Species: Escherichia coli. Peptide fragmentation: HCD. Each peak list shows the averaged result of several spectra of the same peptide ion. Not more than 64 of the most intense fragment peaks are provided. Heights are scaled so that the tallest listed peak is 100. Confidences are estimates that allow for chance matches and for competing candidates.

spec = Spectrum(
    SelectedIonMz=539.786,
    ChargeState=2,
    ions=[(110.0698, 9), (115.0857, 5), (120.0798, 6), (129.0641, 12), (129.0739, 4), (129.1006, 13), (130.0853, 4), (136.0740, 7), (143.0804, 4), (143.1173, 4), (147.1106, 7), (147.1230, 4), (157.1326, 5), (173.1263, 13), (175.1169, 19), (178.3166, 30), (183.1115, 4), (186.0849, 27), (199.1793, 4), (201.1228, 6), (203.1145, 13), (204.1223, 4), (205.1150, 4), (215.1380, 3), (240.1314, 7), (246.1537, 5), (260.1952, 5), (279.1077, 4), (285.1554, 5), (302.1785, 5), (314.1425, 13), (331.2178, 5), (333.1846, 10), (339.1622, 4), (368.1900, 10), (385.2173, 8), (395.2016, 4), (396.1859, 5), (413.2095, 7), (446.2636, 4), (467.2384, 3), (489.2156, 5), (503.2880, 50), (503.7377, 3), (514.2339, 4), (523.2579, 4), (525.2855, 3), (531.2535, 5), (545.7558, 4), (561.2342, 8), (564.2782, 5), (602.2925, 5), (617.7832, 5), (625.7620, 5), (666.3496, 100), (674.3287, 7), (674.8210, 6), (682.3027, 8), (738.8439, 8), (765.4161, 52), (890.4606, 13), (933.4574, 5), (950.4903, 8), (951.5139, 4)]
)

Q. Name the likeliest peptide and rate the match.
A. GAGQVYGLSAR - very strong, 99%

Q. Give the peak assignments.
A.
175.1169	y1
246.1537	y2
333.1846	y3
446.2636	y4
503.2880	y5
666.3496	y6
765.4161	y7
950.4903	y9
129.0641	b2
186.0849	b3
314.1425	b4
413.2095	b5
467.2384	y9-NH3(2+)
395.2016	b5-H2O
396.1859	b5-NH3
385.2173	a5
173.1263	int(LS-CO)
183.1115	int(LS-H2O)
201.1228	int(LS)
285.1554	int(GQV)
136.0740	Y immonium

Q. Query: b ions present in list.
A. b2, b3, b4 and b5.

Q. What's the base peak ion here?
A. m/z: 666.3496 | Ion: y6 | Description: the last 6 residues (YGLSAR), charge 1+

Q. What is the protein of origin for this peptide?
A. Glucans biosynthesis protein G (mdoG, P33136), residues 161 to 171.

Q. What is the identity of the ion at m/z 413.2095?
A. m/z 413.2095 = b5; the first 5 residues (GAGQV), charge 1+.